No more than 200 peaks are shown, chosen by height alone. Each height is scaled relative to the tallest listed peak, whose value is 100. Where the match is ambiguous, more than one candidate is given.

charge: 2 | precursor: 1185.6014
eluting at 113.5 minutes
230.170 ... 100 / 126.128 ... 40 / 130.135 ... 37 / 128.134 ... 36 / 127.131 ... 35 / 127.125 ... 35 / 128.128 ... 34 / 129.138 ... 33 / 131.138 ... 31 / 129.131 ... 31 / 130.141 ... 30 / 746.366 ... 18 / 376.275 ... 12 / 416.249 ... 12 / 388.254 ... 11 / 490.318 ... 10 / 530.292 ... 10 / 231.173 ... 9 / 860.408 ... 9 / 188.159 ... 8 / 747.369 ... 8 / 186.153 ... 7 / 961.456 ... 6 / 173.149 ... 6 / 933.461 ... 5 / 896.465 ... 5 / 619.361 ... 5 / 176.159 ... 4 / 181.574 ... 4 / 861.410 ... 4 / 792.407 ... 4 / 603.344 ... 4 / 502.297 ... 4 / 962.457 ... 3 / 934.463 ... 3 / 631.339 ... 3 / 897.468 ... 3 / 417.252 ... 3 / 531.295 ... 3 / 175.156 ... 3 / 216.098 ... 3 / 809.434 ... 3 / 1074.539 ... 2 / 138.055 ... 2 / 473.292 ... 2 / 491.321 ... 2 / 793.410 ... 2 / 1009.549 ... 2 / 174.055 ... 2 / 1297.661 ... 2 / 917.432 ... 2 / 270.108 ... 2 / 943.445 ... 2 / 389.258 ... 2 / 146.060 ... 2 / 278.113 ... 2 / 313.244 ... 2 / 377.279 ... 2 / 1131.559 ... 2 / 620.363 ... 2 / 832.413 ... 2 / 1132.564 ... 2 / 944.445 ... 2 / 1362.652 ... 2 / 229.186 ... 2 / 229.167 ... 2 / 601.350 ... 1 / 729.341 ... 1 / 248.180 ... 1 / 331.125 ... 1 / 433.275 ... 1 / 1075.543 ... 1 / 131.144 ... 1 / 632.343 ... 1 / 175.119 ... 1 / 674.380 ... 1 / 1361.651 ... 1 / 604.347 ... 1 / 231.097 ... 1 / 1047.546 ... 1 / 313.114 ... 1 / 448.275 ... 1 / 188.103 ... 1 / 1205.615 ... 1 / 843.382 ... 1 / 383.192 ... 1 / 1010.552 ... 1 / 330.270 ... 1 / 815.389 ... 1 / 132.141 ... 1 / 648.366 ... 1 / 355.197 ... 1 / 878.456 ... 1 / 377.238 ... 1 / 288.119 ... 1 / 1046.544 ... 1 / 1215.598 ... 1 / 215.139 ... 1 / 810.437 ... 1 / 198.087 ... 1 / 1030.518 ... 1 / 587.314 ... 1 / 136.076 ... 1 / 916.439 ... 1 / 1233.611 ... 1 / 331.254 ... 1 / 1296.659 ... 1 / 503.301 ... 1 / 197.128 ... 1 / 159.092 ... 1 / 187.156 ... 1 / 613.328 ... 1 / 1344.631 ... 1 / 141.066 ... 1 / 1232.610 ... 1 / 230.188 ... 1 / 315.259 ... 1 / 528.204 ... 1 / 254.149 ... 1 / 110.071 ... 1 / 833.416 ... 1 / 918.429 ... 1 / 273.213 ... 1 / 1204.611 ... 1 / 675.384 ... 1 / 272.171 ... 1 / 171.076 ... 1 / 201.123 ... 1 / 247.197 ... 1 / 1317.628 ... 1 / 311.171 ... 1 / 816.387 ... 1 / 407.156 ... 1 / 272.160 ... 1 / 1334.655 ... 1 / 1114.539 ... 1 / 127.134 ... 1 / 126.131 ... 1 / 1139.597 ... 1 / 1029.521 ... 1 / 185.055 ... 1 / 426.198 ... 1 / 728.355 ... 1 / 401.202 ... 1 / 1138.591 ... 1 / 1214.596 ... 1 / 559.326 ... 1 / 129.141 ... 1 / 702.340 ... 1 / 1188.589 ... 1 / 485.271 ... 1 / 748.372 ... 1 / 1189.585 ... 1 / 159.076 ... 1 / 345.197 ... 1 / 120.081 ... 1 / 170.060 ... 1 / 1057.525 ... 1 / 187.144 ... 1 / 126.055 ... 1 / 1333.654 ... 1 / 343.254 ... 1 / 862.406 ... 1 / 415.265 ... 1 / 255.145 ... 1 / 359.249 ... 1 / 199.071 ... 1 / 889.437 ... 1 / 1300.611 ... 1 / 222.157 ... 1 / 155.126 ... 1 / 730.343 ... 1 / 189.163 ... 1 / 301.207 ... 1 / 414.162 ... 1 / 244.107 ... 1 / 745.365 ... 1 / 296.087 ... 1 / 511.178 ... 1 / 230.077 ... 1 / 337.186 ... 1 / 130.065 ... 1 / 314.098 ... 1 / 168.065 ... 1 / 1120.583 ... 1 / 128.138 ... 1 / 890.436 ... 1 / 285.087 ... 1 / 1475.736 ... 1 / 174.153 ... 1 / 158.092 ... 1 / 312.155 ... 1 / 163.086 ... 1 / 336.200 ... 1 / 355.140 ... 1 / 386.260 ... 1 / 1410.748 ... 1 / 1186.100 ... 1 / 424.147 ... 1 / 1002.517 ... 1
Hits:
1. [TMT6plex]-WNTDNTLGTEISW[Trp->Kynurenin]ENK[TMT6plex], good, 90%
PTMs: a TMT 6/10/11-plex tag on the N-terminus, oxidation to kynurenine on W13 and a TMT 6/10/11-plex tag on K16 | Formula: C98[13C]8H162N24[15N]2O35 | Monoisotopic mass: 2369.1905 Da | Error: -0.9 ppm | Matched intensity: 87% | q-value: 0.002 | Observed mass: 2369.188 Da | Stretches of unproven order: none
Fragment assignments: 376.275 = y1 +K[TMT6plex]; 490.318 = y2 +N; 619.361 = y3 +E; 809.434 = y4 +W[Trp->Kynurenin]; 896.465 = y5 +S; 1009.549 = y6 +I; 1138.591 = y7 +E; 1296.659 = y9 +GT; 416.249 = b1 +[TMT6plex]-W; 530.292 = b2 +N; 631.339 = b3 +T; 746.366 = b4 +D; 860.408 = b5 +N; 961.456 = b6 +T; 1074.539 = b7 +L; 1131.559 = b8 +G; 1232.610 = b9 +T; 1361.651 = b10 +E; 359.249 = y1-NH3; 473.292 = y2-NH3; 601.350 = y3-H2O; 792.407 = y4-NH3; 878.456 = y5-H2O; 1120.583 = y7-H2O; 613.328 = b3-H2O; 728.355 = b4-H2O; 729.341 = b4-NH3; 843.382 = b5-NH3; 943.445 = b6-H2O; 1114.539 = b8-NH3; 1214.596 = b9-H2O; 1344.631 = b10-NH3; 388.254 = a1; 502.297 = a2; 603.344 = a3; 832.413 = a5; 933.461 = a6; 1046.544 = a7; 1204.611 = a9; 1333.654 = a10; 141.066 = GT-H2O internal; 159.076 = GT internal; 187.144 = TL-CO internal; 188.103 = NT-CO internal; 197.128 = TL-H2O internal; 198.087 = NT-H2O internal; 201.123 = IS internal; 215.139 = TL internal; 216.098 = NT internal; 230.077 = DN internal; 231.097 = TE internal; 254.149 = TLG-H2O internal; 270.108 = GTE-H2O internal; 272.160 = TLG internal; 278.113 = SW[Trp->Kynurenin] internal; 288.119 = GTE internal; 313.114 = NTD-H2O internal; 331.125 = NTD internal; 401.202 = LGTE internal; 407.156 = SW[Trp->Kynurenin]E internal; 159.092 = immonium W; 230.170 = whole tag; 126.128 = reporter ion; 126.131 = reporter ion; 127.125 = reporter ion; 127.131 = reporter ion; 127.134 = reporter ion; 128.128 = reporter ion; 128.134 = reporter ion; 128.138 = reporter ion; 129.131 = reporter ion; 129.138 = reporter ion; 129.141 = reporter ion; 130.135 = reporter ion; 130.141 = reporter ion; 131.138 = reporter ion; 131.144 = reporter ion; 132.141 = reporter ion+i; 231.173 = whole tag+i; 377.279 = y1+i; 389.258 = a1+i; 417.252 = b1+i; 491.321 = y2+i; 503.301 = a2+i; 531.295 = b2+i; 604.347 = a3+i; 620.363 = y3+i; 632.343 = b3+i; 730.343 = b4-NH3+i; 747.369 = b4+i; 748.372 = b4+2i; 793.410 = y4-NH3+i; 810.437 = y4+i; 833.416 = a5+i; 861.410 = b5+i; 897.468 = y5+i; 934.463 = a6+i; 944.445 = b6-H2O+i; 962.457 = b6+i; 1010.552 = y6+i; 1047.546 = a7+i; 1075.543 = b7+i; 1132.564 = b8+i; 1139.597 = y7+i; 1205.615 = a9+i; 1215.598 = b9-H2O+i; 1233.611 = b9+i; 1334.655 = a10+i; 1362.652 = b10+i

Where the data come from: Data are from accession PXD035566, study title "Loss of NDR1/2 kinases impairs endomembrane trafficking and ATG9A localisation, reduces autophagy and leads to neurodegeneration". The material is from Mus musculus. Protease: trypsin. Instrument: Orbitrap Eclipse, HCD.